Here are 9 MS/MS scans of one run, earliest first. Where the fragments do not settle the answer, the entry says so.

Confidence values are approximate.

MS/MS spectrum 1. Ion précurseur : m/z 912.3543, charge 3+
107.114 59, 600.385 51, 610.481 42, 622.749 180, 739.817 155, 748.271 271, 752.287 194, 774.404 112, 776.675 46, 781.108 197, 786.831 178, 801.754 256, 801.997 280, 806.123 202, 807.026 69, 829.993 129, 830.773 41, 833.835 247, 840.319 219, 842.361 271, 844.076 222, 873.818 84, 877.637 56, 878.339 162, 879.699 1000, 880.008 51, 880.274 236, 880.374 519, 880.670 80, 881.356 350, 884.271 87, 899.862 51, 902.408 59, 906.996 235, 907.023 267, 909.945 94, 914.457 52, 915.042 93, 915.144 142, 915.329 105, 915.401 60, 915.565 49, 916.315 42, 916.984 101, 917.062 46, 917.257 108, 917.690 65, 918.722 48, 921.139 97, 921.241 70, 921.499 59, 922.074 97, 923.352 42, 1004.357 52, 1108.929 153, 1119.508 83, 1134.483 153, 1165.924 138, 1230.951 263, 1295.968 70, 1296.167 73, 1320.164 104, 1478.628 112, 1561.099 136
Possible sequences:
- DTDS[Phospho]DREAGTETGGENNDKEEEEK: 0.30
- DT[Phospho]DSDREAGTETGGENNDKEEEEK: 0.15
- DTDSDREAGT[Phospho]ETGGENNDKEEEEK: 0.15
- another sequence or form: 0.40
The fragments leave the site open.
Identified fragments (top candidate): y9 at 1134.48; y13 at 1478.63; y13++ at 739.82; b17++ at 915.33; b21++ at 1165.92; precursor-H3PO4+++ at 879.70

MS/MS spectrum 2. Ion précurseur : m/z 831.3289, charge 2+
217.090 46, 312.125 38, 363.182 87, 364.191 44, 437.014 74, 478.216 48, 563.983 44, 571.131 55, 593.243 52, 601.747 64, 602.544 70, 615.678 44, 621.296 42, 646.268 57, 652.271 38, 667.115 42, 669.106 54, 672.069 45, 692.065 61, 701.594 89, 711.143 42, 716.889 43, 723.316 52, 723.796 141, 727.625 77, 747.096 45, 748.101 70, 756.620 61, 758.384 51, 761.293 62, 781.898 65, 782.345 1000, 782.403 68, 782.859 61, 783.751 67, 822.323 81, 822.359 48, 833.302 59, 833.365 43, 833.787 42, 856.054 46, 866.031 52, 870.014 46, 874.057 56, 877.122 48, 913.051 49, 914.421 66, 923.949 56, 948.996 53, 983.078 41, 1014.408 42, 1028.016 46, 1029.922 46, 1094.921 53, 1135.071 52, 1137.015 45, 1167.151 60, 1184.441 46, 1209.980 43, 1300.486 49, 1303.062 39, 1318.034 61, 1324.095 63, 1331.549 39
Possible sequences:
- S[Phospho]ERTESLEGDDESK: 0.65
- SERTES[Phospho]LEGDDESK: 0.15
- SERT[Phospho]ESLEGDDESK: 0.10
The fragments leave the site open.
Identified fragments (top candidate): y3 at 363.18; y4 at 478.22; y5 at 593.24; b10 at 1184.44; y7-H2O at 761.29; b8-H3PO4 at 914.42; precursor-H3PO4++ at 782.35; precursor-H2O++ at 822.32

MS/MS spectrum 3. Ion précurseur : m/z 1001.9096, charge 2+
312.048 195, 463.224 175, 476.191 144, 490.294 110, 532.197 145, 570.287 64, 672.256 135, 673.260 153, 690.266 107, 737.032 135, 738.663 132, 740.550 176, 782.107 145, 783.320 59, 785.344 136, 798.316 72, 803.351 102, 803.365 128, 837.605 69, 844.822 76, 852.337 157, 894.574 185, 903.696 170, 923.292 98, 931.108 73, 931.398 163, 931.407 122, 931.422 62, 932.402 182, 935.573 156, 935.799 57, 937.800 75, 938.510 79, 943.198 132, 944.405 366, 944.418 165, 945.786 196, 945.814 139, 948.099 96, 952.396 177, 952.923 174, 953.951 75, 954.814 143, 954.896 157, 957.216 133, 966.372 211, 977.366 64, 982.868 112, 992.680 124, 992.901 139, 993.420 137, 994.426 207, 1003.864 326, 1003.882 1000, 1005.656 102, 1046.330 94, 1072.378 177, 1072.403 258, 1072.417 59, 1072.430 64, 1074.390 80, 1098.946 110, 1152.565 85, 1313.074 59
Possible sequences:
- DGSGGASGTLQPSSGGGS[Phospho]SNSR: 0.40
- DGSGGASGTLQPSS[Phospho]GGGSSNSR: 0.20
- DGSGGASGTLQPS[Phospho]SGGGSSNSR: 0.15
- DGSGGASGTLQPSSGGGSS[Phospho]NSR: 0.05
- another sequence or form: 0.20
The fragments leave the site open.
Identified fragments (top candidate): y4 at 463.22; y11 at 1072.40; b7 at 532.20; b9 at 690.27; b10 at 803.35; b11 at 931.41; b9-H2O at 672.26; b10-H2O at 785.34; precursor-H3PO4++ at 952.92; precursor-H2O++ at 992.90

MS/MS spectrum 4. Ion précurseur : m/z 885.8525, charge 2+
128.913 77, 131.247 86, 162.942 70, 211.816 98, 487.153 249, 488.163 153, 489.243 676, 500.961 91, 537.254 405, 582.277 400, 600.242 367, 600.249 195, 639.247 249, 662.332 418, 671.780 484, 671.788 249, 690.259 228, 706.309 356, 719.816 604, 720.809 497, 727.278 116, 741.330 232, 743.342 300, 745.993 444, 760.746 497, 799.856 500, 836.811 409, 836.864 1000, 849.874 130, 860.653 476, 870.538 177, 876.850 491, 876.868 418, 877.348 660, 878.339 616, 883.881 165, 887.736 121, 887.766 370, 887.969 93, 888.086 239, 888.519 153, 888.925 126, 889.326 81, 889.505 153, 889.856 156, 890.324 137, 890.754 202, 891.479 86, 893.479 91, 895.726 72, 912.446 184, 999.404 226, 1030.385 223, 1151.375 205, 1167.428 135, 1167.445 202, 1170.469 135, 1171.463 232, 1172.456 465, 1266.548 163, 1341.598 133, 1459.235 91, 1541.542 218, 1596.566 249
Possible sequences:
- VSY[Phospho]GIGDEEHDQEGR: 0.95
Identified fragments: y4 at 489.24; y6 at 741.33; y8 at 999.40; y10 at 1171.46; b4 at 487.15; b5 at 600.24; b9 at 1030.39; b10 at 1167.43; b14 at 1596.57; y11-H2O at 1266.55; b6-H2O at 639.25; precursor-H3PO4++ at 836.86; precursor-H2O++ at 876.85; precursor-NH3++ at 877.35

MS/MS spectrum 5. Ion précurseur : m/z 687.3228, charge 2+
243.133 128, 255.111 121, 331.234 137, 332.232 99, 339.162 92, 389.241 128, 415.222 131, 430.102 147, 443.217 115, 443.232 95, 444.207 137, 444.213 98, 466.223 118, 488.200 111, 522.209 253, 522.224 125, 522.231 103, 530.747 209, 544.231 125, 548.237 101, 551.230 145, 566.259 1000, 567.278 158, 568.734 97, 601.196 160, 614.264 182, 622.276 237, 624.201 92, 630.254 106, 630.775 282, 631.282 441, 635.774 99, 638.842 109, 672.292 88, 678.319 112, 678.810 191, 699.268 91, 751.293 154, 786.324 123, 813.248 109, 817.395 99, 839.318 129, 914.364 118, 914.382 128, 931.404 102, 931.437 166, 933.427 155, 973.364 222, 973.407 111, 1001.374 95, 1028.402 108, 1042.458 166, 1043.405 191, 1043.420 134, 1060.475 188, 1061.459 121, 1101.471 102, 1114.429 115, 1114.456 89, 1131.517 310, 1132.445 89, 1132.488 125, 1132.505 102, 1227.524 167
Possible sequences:
- IEAENKY[Phospho]DAIK: 0.99
Identified fragments: y3 at 331.23; y6 at 817.40; y7 at 931.44; y7++ at 466.22; y8 at 1060.48; y8++ at 530.75; y9 at 1131.52; y9++ at 566.26; y10++ at 630.78; b2 at 243.13; b4 at 443.22; b8 at 1043.41; b8++ at 522.21; b9 at 1114.46; b10 at 1227.52; b10++ at 614.26; y8-H2O at 1042.46; y8-NH3++ at 522.22; y10-NH3++ at 622.28; a4 at 415.22; precursor-H2O++ at 678.32; precursor-NH3++ at 678.81; internal-Y[Phospho]DA at 430.10

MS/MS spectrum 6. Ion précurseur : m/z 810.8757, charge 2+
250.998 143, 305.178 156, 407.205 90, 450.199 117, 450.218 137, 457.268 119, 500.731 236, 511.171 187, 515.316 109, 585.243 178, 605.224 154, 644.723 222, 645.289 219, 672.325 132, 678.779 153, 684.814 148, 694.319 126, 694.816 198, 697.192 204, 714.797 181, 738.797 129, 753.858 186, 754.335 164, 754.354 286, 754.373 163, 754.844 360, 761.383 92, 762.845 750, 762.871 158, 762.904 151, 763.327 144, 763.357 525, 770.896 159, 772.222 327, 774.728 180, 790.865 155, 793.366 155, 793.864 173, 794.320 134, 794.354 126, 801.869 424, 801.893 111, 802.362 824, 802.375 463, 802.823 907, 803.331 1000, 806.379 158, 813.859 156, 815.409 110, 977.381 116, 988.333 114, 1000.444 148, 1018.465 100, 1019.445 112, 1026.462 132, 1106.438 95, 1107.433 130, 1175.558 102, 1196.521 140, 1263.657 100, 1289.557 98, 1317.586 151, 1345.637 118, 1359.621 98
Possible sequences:
- NYTAY[Phospho]RQEPIASK: 0.90
- NY[Phospho]TAYRQEPIASK: 0.10
The fragments leave the site open.
Identified fragments (top candidate): y3 at 305.18; y5 at 515.32; y11++ at 672.33; y12++ at 753.86; b4 at 450.20; b7 at 977.38; b8 at 1106.44; b11++ at 694.32; precursor-H2O++ at 801.87; precursor-NH3++ at 802.36; b11++ isotope at 694.82; y12++ isotope at 754.35; precursor-H2O++ isotope at 802.38; b8 isotope at 1107.43

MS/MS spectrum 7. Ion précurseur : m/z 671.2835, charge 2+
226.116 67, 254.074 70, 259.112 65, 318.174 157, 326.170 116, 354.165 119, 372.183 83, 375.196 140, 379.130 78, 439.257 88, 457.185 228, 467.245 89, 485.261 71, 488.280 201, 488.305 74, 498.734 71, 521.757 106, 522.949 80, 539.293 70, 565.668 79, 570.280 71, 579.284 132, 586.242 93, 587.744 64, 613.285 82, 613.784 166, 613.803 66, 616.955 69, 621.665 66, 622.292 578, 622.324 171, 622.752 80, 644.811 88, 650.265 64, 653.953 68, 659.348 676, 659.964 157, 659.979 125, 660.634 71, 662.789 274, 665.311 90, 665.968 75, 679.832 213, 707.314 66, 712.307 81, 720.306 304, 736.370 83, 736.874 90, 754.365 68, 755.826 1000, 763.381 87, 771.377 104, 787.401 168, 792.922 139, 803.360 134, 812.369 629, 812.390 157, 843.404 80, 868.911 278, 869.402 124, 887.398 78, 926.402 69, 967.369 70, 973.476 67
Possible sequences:
- SNS[Phospho]WQGNLGGNK: 0.70
- S[Phospho]NSWQGNLGGNK: 0.30
The fragments leave the site open.
Identified fragments (top candidate): y3 at 318.17; y4 at 375.20; y5 at 488.28; y7 at 659.35; y8 at 787.40; y9 at 973.48; b8 at 967.37; y10-H3PO4++ at 521.76; b4-H3PO4 at 457.19; b8-H3PO4 at 869.40; b9-H3PO4 at 926.40; precursor-H3PO4++ at 622.29

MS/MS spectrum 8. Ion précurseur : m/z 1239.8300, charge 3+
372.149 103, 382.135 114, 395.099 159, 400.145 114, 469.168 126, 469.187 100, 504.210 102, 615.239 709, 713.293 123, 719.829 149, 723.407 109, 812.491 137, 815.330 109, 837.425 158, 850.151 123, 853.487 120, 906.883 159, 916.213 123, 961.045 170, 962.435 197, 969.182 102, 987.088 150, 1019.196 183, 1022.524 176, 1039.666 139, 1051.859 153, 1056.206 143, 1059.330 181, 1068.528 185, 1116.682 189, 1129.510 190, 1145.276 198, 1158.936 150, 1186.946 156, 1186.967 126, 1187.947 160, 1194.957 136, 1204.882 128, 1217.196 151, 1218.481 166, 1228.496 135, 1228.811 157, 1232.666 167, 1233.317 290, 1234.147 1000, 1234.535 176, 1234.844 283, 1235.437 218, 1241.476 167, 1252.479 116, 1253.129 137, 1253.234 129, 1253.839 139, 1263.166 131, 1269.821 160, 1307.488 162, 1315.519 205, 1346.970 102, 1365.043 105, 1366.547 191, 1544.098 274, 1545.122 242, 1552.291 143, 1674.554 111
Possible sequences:
- QGSGSSQPMEVQEGY[Phospho]GFGSGDDPY[Phospho]SSAEPHVSGVK: 0.40
- another sequence or form: 0.60
Identified fragments: y7 at 723.41; y22++ at 1186.97; y24++ at 1315.52; y25++ at 1365.04; b6 at 504.21; b5-NH3 at 400.15; b7-NH3 at 615.24; precursor-NH3+++ at 1234.15

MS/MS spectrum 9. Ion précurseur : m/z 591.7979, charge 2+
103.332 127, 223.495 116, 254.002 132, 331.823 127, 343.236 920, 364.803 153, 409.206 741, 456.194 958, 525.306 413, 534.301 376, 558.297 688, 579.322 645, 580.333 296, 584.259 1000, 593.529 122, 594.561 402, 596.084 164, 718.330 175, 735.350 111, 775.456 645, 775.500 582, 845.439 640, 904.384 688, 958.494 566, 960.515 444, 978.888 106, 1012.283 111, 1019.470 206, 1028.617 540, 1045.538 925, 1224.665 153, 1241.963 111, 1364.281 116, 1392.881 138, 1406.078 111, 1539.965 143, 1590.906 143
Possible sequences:
- HSLLQTLY[Phospho]K: 0.90
Identified fragments: y7 at 958.49; y8 at 1045.54; b5 at 579.32; b7-H2O at 775.46; b8-NH3 at 1019.47

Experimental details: The analysed material came from Homo sapiens. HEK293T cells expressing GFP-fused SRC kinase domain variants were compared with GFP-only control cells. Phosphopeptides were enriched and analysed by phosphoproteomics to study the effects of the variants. Proteolysis: trypsin.